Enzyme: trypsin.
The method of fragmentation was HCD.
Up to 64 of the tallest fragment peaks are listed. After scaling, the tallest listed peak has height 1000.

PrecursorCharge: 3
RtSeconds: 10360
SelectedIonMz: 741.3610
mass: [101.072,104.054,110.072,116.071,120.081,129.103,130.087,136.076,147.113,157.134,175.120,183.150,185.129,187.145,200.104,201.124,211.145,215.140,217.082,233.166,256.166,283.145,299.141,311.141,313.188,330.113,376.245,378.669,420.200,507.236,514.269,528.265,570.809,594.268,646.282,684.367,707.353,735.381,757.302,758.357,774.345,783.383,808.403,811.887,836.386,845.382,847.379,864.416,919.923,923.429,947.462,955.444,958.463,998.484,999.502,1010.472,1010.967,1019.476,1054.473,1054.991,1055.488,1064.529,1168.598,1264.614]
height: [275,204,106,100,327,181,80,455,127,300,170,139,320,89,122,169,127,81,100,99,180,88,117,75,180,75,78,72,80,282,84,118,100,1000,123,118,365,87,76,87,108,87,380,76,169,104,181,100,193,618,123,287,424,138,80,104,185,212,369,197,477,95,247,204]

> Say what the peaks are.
[(175.120, "y1 +R"), (420.200, "y3 +MN"), (507.236, "y4 +S"), (594.268, "y5 +S"), (707.353, "y6 +L"), (808.403, "y7 +T"), (923.429, "y8 +D"), (1054.473, "y9 +M"), (1264.614, "y11 +PL"), (811.887, "y14^2 +RSD"), (919.923, "y16^2 +TD"), (955.444, "y17^2 +A"), (1019.476, "y18^2 +Q"), (1054.991, "y19^2 +A"), (185.129, "b2 +IA"), (313.188, "b3 +Q"), (958.463, "b9"), (528.265, "b10^2 +P"), (1168.598, "b11 +L"), (758.357, "b14^2 +MDT"), (1010.472, "y18-H2O^2"), (1010.967, "y18-NH3^2"), (157.134, "a2"), (183.150, "int(PL-CO)"), (187.145, "int(TL-CO)"), (200.104, "int(AQ)"), (201.124, "int(LS)"), (211.145, "int(PL)"), (215.140, "int(TL)"), (217.082, "int(TD)"), (101.072, "imm(Q)"), (104.054, "imm(M)"), (1055.488, "y19^2 iso1")]

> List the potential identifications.
IAQATDRSDPLMDTLSSMNR, 99%

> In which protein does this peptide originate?
Putative E3 ubiquitin-protein ligase UBR7 (UBR7, Q8N806), residues 347 to 366.

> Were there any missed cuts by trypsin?
1 (after R7).

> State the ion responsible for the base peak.
What appears at m/z 594.268 is y5, namely the last 5 residues (SSMNR), charge 1+.

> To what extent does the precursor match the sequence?
The theoretical value, m/z 741.3562, yields a relative error of +6.5 ppm.